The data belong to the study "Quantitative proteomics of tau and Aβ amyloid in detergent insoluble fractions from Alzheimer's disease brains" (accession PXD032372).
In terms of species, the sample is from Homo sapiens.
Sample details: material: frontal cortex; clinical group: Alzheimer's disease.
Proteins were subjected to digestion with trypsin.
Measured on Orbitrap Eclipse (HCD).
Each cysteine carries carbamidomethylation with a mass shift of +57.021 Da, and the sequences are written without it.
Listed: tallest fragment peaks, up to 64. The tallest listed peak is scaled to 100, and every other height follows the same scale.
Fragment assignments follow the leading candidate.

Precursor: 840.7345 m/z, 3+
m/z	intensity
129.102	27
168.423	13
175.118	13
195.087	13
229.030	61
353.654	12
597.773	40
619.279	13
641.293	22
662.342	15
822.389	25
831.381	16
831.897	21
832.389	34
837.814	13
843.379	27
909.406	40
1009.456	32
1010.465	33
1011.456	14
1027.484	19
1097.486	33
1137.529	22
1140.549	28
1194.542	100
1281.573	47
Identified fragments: y1 175.12 | y6 662.34 | y7 822.39 | y8 909.41 | y9 1010.47 | y10 1097.49 | y11 1194.54 | y11++ 597.77 | y12 1281.57 | y12++ 641.29 | b8 843.38 | b10 1027.48 | b11 1140.55 | b10-H2O 1009.46
Top candidate: LTGQQGEEPSLVSPSTSCGSLTER
Conf.: 90%
Lower-ranked matches: n/a
Modifications: only the fixed ones
Error: +0.3 ppm
Backbone bonds with an ion: 11 of 23
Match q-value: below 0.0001
Observed mass: 2519.182 Da